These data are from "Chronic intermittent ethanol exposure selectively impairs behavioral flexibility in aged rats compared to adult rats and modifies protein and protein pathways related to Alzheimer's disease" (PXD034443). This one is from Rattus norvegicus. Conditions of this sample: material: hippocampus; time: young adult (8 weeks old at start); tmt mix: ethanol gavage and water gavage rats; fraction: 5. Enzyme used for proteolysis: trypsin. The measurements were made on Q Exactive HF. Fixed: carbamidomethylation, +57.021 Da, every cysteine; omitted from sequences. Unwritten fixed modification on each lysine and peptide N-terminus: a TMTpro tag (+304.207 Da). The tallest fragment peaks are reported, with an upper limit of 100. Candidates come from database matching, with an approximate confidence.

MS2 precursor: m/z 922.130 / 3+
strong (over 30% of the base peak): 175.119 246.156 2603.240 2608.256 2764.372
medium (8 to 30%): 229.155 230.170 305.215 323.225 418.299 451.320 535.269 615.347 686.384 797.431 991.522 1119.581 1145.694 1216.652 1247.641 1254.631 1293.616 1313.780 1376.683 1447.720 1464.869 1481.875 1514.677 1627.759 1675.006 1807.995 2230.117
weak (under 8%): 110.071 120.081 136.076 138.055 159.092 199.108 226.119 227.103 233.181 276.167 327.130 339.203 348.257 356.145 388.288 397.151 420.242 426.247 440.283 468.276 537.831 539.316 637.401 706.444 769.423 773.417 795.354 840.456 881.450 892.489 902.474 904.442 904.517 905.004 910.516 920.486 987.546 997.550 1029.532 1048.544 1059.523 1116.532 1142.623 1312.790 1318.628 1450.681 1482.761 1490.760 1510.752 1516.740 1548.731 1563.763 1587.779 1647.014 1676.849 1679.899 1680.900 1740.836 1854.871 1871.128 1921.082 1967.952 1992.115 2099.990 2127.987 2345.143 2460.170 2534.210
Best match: DDISLRPDMYPCSLCWK, 0.90
Formula: C109[13C]14H192N26[15N]4O35S3; Calculated monoisotopic mass: 2763.3680 Da; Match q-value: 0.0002; Order taken from the database: I3-D8, M9-Y10, P11-C12
Peak annotations: 451.320 = y1; 637.401 = y2; 797.431 = y3; 910.516 = y4; 997.550 = y5; 1254.631 = y7; 1548.731 = y9; 2230.117 = y15; 2345.143 = y16; 420.242 = b1; 535.269 = b2; 1216.652 = b8; 1510.752 = b10; 1854.871 = b13; 1967.952 = b14; 2127.987 = b15; 2099.990 = y14-17; 987.546 = b6-17; 1482.761 = a10; 2764.372 = precursor; 136.076 = imm. Y; 159.092 = imm. W; 305.215 = whole tag